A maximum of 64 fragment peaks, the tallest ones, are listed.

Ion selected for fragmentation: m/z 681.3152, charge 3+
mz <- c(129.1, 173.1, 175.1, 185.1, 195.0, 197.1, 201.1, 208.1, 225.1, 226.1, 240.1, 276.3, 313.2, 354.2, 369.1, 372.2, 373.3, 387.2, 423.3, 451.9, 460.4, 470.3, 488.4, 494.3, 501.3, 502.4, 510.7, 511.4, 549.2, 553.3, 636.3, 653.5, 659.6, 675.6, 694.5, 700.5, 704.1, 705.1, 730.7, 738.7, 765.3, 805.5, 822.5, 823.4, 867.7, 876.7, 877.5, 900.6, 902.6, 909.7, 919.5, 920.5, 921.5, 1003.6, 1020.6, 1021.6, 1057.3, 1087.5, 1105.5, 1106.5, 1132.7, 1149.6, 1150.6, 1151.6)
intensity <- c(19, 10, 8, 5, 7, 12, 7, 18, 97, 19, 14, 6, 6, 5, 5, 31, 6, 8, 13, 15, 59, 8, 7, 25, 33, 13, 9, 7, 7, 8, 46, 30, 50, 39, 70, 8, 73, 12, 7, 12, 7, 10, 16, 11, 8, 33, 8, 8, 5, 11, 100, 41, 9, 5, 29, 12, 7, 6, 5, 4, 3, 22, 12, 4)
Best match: SHFEC(diox)EKETPQSLAFTR (confidence 0.90)
Molecular formula: C87H132N24O31S
Monoisotopic mass: 2040.9211 Da
Bonds covered: 14 of 16
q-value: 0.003
Taxon: Mus musculus
Observed mass: 2040.924 Da
Peaks accounted for:
m/z 919.5: y8
m/z 225.1: b2
m/z 704.1: y12++
m/z 694.5: y6
m/z 460.4: y8++
m/z 636.3: b5
m/z 920.5: y8 isotope
m/z 675.6: prec-H2O+++
m/z 501.3: b4
m/z 372.2: b3
m/z 1020.6: y9
m/z 494.3: y4
m/z 1149.6: y10
m/z 822.5: y7
m/z 423.3: y3
m/z 502.4: b4 isotope
m/z 1150.6: y10 isotope
m/z 197.1: a2
m/z 1021.6: y9 isotope
m/z 909.7: y15++
m/z 805.5: y7-NH3
m/z 510.7: y9++
m/z 175.1: y1
m/z 553.3: b9-H2O++
m/z 900.6: y15-H2O++
m/z 765.3: b6
m/z 373.3: b3 isotope
m/z 276.3: y2
m/z 354.2: b3-H2O
m/z 1105.5: b9-H2O
m/z 1003.6: y9-NH3
m/z 1132.7: y10-NH3

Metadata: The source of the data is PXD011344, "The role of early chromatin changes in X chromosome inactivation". Source species: Mus musculus. Sample details: strain: TX1072 female embryonic stem cell line or derived clone; material: embryonic stem cell nuclear extract; extract: anti-FLAG immunoprecipitation, on-bead digest. Peptides were produced with trypsin as the protease. Precursors were fragmented using HCD; instrument: Orbitrap Fusion. The fragment scans are low resolution (about ±0.5 m/z).